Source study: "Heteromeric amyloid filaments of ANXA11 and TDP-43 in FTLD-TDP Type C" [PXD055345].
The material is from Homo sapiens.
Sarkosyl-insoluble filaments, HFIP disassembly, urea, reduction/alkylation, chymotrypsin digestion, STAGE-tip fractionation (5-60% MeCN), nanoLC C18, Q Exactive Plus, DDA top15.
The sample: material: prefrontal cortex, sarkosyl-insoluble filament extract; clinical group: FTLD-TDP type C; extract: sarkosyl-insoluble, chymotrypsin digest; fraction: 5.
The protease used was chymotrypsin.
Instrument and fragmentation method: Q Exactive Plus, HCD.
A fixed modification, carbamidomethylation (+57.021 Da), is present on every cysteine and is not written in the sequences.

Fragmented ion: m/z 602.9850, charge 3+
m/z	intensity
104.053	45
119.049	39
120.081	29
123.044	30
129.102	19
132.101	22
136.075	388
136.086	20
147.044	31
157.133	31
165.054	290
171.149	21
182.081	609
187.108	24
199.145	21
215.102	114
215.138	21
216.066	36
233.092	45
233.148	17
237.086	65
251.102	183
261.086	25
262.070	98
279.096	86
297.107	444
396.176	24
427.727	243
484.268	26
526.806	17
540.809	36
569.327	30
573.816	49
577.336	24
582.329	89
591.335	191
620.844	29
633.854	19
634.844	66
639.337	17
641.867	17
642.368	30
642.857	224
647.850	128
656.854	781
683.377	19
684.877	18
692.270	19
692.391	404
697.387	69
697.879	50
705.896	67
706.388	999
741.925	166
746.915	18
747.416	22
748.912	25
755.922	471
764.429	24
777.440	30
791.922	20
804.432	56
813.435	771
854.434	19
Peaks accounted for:
ion	m/z
imm. M	104.053
imm. Y	136.075
int(VV-CO)	171.149
y1	182.081
int(VD-CO)	187.108
int(VV)	199.145
int(VD)	215.102
a2	215.138
int(TM)	233.092
y2-H2O	279.096
y2	297.107
y3	396.176
b7 2+	427.727
b8 2+	484.268
b9 2+	540.809
b10-H2O 2+	582.329
b10 2+	591.335
b5	642.368
b11-H2O 2+	647.850
b11 2+	656.854
b12-H2O 2+	697.387
b12-NH3 2+	697.879
b12 2+	706.388
b13-H2O 2+	746.915
b13-NH3 2+	747.416
b13 2+	755.922
b14-H2O 2+	804.432
b14 2+	813.435
Plausible peptides:
  EISRRPDLLTMVVDY 99%
Modifications: none
Elemental formula: C79H131N21O25S
Precursor mass error: -0.8 ppm
Share of listed intensity explained: 72%
Backbone bonds with an ion: 9 of 14
Species: Homo sapiens
Residues the ladder does not order: E1-R5, P6-D7